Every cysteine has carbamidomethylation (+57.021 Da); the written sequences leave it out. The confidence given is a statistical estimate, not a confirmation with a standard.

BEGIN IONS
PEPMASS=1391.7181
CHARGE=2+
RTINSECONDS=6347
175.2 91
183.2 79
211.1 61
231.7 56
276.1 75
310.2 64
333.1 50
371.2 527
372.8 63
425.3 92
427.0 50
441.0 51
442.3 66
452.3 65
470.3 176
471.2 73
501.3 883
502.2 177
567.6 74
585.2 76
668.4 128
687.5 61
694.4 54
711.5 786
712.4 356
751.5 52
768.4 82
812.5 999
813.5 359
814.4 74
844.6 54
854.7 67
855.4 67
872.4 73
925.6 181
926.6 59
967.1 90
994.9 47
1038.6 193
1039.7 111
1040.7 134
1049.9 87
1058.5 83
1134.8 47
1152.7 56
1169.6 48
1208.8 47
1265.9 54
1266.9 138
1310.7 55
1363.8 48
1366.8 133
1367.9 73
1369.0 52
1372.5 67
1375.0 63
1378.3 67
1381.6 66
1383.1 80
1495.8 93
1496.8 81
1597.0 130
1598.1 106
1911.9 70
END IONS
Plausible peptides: {"CPIVDTWWQTETGGILITPLPGATR": "very high"}
Molecular formula: C126H196N32O37S
Precursor error: +2.0 ppm
Backbone bonds with an ion: 17 of 24
Source protein: Acetyl-coenzyme A synthetase (acsA, A9W5V0)
Location: 406-430
Organism: Methylorubrum extorquens
Measured neutral mass: 2781.422 Da
Residues whose order the peaks leave open: C1-I3, T6-W7, G14-I15, P19-L20, P21-A23
Labelled peaks: 175.2: y(1), 276.1: y(2), 371.2: b(3), 442.3: a(4), 452.3: b(4)-H2O, 470.3: b(4), 471.2: b(4) iso1, 501.3: y(5), 502.2: y(5) iso1, 585.2: b(5), 668.4: b(6)-H2O, 694.4: y(7)-NH3, 711.5: y(7), 712.4: y(7) iso1, 812.5: y(8), 813.5: y(8) iso1, 872.4: b(7), 925.6: y(9), 926.6: y(9) iso1, 1038.6: y(10), 1039.7: y(10) iso1, 1058.5: b(8), 1134.8: y(11)-NH3, 1169.6: b(9)-NH3, 1208.8: y(12), 1265.9: y(13), 1366.8: y(14), 1367.9: y(14) iso1, 1495.8: y(15), 1496.8: y(15) iso1, 1597.0: y(16), 1598.1: y(16) iso1

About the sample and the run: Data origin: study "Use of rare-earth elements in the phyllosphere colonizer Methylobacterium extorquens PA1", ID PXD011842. The sample originates from Methylorubrum extorquens PA1. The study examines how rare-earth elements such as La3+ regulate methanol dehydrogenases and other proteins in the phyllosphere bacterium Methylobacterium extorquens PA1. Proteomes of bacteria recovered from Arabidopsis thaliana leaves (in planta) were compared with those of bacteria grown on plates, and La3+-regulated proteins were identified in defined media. Experimental condition: strain: PA1; material: bacterial cells; setting: in planta (Arabidopsis thaliana phyllosphere). The proteins had been digested by trypsin. Instrument and fragmentation method: Orbitrap Fusion, HCD. Fragment m/z values are accurate only to about 0.5.